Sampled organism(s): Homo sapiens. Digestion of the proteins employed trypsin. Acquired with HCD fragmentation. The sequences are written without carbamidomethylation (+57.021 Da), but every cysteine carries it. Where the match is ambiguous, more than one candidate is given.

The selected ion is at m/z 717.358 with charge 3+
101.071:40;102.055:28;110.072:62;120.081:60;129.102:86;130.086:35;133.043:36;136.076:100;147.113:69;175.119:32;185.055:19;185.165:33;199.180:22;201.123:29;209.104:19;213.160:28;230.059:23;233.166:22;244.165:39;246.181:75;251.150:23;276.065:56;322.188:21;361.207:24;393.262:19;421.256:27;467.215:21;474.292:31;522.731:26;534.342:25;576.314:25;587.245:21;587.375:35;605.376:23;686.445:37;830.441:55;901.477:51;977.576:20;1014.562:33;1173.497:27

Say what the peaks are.
147.113 = y1 +K | 246.181 = y2 +V | 361.207 = y3 +D | 474.292 = y4 +L | 587.375 = y5 +L | 686.445 = y6 +V | 977.576 = y8 +YQ | 276.065 = b2 +CD | 522.731 = b8 2+ | 1173.497 = b9 +E | 587.245 = b9 2+ | 129.102 = y1-H2O | 130.086 = y1-NH3 | 133.043 = a1 | 185.165 = VL-CO internal | 213.160 = VL internal | 101.071 = immonium Q | 102.055 = immonium E | 136.076 = immonium Y

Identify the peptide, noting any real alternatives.
1. CDLERQNQEYQVLLDVK: very high